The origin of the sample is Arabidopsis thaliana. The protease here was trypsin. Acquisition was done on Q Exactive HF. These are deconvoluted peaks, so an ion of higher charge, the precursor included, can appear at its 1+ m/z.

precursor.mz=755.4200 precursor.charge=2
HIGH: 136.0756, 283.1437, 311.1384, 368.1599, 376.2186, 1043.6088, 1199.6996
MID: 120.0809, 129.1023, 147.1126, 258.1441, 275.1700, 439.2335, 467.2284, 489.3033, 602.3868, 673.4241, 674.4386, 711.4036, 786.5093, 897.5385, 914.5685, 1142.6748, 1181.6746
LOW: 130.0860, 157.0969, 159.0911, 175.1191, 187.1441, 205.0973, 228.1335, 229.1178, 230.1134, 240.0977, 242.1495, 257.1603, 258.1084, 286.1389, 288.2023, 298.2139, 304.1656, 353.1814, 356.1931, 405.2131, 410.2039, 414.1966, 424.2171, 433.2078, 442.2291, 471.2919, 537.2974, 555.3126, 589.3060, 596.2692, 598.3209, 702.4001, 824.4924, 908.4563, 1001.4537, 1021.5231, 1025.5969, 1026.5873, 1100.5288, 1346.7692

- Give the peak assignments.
  147.11 y1, 275.17 y2, 376.22 y3, 489.30 y4, 602.39 y5, 673.42 y6, 786.51 y7, 914.57 y8, 1043.61 y9, 1142.67 y10, 1199.70 y11, 1346.77 y12, 311.14 b2, 368.16 b3, 467.23 b4, 596.27 b5, 908.46 b8, 129.10 y1-18, 130.09 y1-17, 257.16 y2-18, 258.14 y2-17, 471.29 y4-18, 897.54 y8-17, 1025.60 y9-18, 1026.59 y9-17, 283.14 a2, 439.23 a4, 157.10 int(GV), 205.10 int(FG), 229.12 int(VE), 230.11 int(TQ), 240.10 int(EQ-18), 242.15 int(QL), 258.11 int(EQ), 286.14 int(GVE), 298.21 int(LAL), 304.17 int(FGV), 414.20 int(GVEQ), 433.21 int(FGVE), 442.23 int(EQLA), 120.08 imm F, 136.08 imm Y

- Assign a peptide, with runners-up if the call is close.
  YFGVEQLALLTQK
How sure: confident, 99%

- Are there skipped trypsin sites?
  No site was missed.

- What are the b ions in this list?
  b2, b3, b4, b5 and b8.